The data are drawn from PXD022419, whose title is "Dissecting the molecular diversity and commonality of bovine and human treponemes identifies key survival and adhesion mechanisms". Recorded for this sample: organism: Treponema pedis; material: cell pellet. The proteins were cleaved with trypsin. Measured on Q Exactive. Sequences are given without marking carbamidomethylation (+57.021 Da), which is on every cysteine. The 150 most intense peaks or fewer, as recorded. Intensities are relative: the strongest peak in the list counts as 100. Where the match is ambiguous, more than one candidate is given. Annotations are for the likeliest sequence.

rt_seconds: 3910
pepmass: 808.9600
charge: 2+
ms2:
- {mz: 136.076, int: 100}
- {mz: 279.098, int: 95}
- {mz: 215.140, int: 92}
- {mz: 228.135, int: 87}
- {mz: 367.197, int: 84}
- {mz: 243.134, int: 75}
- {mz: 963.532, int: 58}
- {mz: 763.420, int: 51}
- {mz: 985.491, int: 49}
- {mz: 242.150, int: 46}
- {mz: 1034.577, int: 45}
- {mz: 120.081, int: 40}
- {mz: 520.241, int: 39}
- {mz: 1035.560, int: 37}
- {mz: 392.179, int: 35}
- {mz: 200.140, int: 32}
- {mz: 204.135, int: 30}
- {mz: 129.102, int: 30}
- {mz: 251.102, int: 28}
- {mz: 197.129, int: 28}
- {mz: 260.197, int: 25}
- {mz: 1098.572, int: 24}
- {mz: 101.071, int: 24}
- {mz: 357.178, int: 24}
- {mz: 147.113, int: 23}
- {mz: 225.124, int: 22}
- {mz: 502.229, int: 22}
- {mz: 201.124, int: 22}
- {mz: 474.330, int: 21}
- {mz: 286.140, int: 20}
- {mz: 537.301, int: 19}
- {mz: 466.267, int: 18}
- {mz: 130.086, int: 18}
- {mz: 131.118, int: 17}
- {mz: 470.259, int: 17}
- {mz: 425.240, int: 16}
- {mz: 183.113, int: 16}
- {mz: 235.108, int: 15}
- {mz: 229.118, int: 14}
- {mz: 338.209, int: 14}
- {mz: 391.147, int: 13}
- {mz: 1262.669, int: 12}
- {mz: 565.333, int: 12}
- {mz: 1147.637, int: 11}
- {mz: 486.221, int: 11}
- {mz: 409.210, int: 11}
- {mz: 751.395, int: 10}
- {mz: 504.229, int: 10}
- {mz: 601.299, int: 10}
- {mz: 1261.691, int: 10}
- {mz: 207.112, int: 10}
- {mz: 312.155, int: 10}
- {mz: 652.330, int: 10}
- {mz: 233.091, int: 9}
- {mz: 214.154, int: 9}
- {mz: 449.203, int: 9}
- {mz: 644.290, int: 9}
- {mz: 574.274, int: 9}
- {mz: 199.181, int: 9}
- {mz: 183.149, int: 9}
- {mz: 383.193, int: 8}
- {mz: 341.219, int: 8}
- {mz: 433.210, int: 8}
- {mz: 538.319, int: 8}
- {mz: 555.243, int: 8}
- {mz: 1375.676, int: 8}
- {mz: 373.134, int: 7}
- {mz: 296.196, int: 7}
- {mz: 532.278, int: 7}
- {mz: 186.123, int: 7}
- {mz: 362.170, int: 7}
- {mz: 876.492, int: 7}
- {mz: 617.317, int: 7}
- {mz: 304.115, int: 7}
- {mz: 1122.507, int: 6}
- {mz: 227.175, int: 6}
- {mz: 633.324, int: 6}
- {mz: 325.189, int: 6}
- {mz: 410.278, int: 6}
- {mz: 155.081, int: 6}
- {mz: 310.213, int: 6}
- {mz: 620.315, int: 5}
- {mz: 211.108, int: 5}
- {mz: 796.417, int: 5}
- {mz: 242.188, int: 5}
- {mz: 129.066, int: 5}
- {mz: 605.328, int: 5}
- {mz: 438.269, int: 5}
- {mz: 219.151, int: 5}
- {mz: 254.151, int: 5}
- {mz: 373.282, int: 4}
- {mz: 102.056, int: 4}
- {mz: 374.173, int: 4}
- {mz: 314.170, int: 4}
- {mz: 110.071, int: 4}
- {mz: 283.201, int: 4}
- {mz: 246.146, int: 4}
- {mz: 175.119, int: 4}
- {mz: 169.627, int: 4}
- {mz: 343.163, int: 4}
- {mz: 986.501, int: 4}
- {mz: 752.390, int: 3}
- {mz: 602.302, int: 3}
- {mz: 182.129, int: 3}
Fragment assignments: y1+ (147.113) | y2+ (260.197) | y3+ (373.282) | y4+ (474.330) | y7+ (763.420) | y8+ (876.492) | y9+ (963.532) | y10+ (1034.577) | y11+ (1147.637) | y12+ (1261.691) | b2+ (243.134) | b4+ (470.259) | y1-H2O+ (129.102) | y1-NH3+ (130.086) | y2-H2O+ (242.188) | b2-H2O+ (225.124) | b3-H2O+ (338.209) | b5-H2O+ (565.333) | a1+ (102.056) | a2+ (215.140) | int. SDT (304.115) | int. LLN (341.219) | int. SSDT (391.147)
Candidate: ELLNLASISSDTILK - 99%
Mods: none
Chemical formula: C71H125N17O25
Calculated mass: 1615.9033 Da
Matched intensity: 30%
Bond coverage: 11 of 14
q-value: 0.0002
Precursor neutral mass: 1615.905 Da
Order not shown by the fragments: E1-L2, S9-D11
Looks chimeric with: YDLQISFVDAVYGK (2+), giving y2+ (204.135) | b2+ (279.098) | y3+ (367.197) | b3+ (392.179) | y4+ (466.267) | b4+ (520.241) | y5+ (537.301) | b5+ (633.324) | y6+ (652.330) | y7+ (751.395)